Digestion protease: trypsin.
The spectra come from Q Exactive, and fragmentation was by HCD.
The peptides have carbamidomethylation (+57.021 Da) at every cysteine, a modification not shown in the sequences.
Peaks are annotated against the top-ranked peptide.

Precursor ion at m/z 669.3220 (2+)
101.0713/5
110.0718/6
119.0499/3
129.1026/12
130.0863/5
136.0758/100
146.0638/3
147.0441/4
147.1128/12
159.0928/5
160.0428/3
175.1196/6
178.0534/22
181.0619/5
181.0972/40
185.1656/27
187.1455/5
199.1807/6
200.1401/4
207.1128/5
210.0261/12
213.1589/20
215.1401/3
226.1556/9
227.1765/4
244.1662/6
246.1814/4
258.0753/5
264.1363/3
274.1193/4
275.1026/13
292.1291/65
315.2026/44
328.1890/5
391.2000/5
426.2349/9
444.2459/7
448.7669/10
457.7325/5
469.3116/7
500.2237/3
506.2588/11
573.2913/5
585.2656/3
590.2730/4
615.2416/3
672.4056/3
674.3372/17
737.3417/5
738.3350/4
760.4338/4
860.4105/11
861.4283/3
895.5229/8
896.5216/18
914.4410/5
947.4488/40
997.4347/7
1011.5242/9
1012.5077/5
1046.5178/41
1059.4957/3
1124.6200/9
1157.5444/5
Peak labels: 147.11 y1+ +K | 315.20 y3+ +PA | 444.25 y4+ +E | 573.29 y5+ +E | 674.34 y6+ +T | 860.41 y7+ +W | 947.45 y8+ +S | 1046.52 y9+ +V | 292.13 b2+ +YQ | 391.20 b3+ +V | 129.10 y1-H2O+ | 130.09 y1-NH3+ | 200.14 y2-H2O+ | 426.23 y4-H2O+ | 1157.54 y10-NH3+ | 274.12 b2-H2O+ | 275.10 b2-NH3+ | 264.14 a2+ | 101.07 immonium Q | 136.08 immonium Y | 159.09 immonium W
Suggested sequence: YQVSWTEEPAK
Probability correct: 99%
Other possibilities: none
Molecular formula: C61H88N14O20 | Monoisotopic mass: 1336.6299 Da | Share of listed intensity explained: 55% | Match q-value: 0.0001 | Measured neutral mass: 1336.629 Da | Order not shown by the fragments: Y1-Q2, P9-A10